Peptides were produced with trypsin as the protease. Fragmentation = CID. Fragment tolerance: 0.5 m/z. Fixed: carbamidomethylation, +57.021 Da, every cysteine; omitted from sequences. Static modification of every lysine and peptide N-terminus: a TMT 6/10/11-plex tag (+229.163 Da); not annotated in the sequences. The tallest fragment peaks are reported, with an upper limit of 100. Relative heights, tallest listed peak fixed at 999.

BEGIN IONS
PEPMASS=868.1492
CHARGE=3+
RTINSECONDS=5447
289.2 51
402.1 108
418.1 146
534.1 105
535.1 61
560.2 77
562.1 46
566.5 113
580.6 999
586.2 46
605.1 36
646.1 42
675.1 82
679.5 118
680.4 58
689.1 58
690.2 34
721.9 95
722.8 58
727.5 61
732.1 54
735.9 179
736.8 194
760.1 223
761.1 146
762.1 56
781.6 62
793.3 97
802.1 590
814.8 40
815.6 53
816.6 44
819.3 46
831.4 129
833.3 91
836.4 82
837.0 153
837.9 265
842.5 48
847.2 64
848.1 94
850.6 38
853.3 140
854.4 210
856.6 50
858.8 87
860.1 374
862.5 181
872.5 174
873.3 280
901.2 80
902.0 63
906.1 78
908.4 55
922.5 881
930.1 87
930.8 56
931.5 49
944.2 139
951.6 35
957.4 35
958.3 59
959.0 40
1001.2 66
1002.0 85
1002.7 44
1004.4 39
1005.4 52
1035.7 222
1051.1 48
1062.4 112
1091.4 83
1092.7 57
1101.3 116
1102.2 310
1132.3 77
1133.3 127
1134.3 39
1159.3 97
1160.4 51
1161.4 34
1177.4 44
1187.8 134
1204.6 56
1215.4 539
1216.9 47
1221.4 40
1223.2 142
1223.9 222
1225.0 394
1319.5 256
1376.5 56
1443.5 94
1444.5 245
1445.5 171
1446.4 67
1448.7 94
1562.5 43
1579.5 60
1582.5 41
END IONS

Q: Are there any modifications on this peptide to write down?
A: None.

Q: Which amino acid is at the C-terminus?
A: Arginine (R).

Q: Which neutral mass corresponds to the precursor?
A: It is 2601.426 Da, since (m/z − 1.00728) × 3 gives that value.

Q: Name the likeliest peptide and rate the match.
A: GDTSVLKPTLMAAVPEIMDR (very high, 99%)

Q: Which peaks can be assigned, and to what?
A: 402.1 b2 | 534.1 y4 | 580.6 b7^2 | 679.5 b9^2 | 735.9 b10^2 | 837.0 b12^2 | 842.5 y7-NH3 | 862.5 parent-H2O^3 | 872.5 b13^2 | 901.2 y14^2 | 1091.4 b17^2 | 1101.3 y18^2

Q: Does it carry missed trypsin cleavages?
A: None present.

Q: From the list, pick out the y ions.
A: y4, y14 and y18.

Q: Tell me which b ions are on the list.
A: b2, b7, b9, b10, b12, b13 and b17.

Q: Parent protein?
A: Fatty acid CoA ligase Acsl3 (Acsl3, Q9CZW4), residues 370 to 389.